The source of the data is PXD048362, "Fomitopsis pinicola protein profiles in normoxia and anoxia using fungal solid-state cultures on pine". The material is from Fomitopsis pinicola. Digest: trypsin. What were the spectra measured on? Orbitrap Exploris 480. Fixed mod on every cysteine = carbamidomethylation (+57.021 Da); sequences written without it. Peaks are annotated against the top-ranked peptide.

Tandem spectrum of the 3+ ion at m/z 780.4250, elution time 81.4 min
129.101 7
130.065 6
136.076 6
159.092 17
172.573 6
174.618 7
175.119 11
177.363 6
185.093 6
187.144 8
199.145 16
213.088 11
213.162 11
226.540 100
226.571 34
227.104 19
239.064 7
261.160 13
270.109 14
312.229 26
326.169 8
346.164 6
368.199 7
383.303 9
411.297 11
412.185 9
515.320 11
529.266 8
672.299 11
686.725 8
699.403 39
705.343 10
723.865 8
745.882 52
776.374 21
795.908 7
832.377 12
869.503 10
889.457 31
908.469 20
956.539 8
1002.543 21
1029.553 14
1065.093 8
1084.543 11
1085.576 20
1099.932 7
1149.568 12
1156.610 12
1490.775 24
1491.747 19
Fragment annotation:
515.320 → y(5)
699.403 → y(7) +PS
869.503 → y(9) +GI
956.539 → y(10) +S
261.160 → b(2) +IF
1084.543 → b(11)
129.101 → y(1)-18
Candidates: {"IFAPNGGEQLGVVTSGIPSPTLGK": 0.90}
Mods: none; Calculated monoisotopic mass: 2338.2533 Da; Bonds covered: 6 of 23; Neutral mass: 2338.253 Da; Order taken from the database: I1-F2, A3-G11, V12-T14, G16-I17, P18-S19, P20-K24
Likely also present: DPGAAM(+15.99)IIAELCQR, 2+, precursor 780.88. Ions: y(1) 175.119, b(2) 213.088, b(3) 270.109, b(5) 412.185, b(7) 672.299, y(6) 776.374, y(7) 889.457, y(8) 1002.543, y(9) 1149.568